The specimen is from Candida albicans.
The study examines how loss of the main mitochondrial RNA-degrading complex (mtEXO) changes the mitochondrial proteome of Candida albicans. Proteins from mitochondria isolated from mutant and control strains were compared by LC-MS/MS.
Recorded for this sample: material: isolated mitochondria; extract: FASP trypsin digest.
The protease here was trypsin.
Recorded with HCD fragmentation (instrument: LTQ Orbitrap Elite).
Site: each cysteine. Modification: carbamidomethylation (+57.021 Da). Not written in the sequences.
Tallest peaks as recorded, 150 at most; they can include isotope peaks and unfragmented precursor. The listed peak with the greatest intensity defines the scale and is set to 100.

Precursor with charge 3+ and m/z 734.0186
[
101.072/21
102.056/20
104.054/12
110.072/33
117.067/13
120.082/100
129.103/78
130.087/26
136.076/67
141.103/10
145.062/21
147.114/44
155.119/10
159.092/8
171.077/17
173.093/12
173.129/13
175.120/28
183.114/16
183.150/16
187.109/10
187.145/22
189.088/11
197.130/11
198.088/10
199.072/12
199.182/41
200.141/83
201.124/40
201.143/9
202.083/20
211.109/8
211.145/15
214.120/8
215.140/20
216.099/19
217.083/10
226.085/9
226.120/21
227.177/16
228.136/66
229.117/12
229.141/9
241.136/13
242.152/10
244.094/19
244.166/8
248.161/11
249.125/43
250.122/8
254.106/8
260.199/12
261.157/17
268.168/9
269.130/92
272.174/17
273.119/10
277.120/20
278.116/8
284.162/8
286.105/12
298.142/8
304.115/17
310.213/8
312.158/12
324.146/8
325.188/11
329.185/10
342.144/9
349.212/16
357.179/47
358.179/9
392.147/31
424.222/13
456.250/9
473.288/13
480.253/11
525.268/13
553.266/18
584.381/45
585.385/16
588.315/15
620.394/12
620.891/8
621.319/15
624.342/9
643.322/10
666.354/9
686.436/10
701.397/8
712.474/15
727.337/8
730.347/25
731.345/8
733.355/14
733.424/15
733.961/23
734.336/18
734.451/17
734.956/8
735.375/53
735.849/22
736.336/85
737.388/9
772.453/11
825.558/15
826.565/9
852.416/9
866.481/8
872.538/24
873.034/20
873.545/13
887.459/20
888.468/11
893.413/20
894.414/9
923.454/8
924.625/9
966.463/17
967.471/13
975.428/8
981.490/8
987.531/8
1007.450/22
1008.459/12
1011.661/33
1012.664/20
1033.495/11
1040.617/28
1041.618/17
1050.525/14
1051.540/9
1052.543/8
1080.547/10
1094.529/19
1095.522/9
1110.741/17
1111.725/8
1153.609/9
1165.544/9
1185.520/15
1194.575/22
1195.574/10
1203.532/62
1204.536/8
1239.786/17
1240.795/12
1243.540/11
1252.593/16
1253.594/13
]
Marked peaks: 104.054 -> immonium M, 110.072 -> immonium H, 117.067 -> a2, 129.103 -> y1-18, 130.087 -> y1-17, 136.076 -> immonium Y, 145.062 -> b2, 147.114 -> y1, 198.088 -> internal GGT-18, 202.083 -> b3, 216.099 -> internal GGT, 248.161 -> y2, 273.119 -> internal GGGT, 342.144 -> b5-18, 349.212 -> y3, 480.253 -> y4, 643.322 -> y5, 727.337 -> b15-17^2, 730.347 -> y6, 731.345 -> y6 13C, 735.849 -> b15^2, 893.413 -> y7, 894.414 -> y7 13C, 923.454 -> b10, 1007.450 -> y8, 1008.459 -> y8 13C, 1094.529 -> b12, 1203.532 -> y10-17, 1204.536 -> y10-17 13C
Interpretation: SGGGTVVHDLGNVNYSYMTTK - 0.99
Mods: none
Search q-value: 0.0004
Protein match: Putative lipoate-protein ligase A (CAALFM_C602900CA, A0A1D8PQ09)
Precursor neutral mass: 2199.034 Da
Residues whose order the peaks leave open: S1-G2, G4-L10, G11-N12
Probably mixed in: NIEVSVLKPGAVIK (2+, m/z 733.95): 228.136 -> b2, 260.199 -> y2, 357.179 -> b3, 456.250 -> b4, 584.381 -> y6, 712.474 -> y7, 825.558 -> y8, 924.625 -> y9, 1011.661 -> y10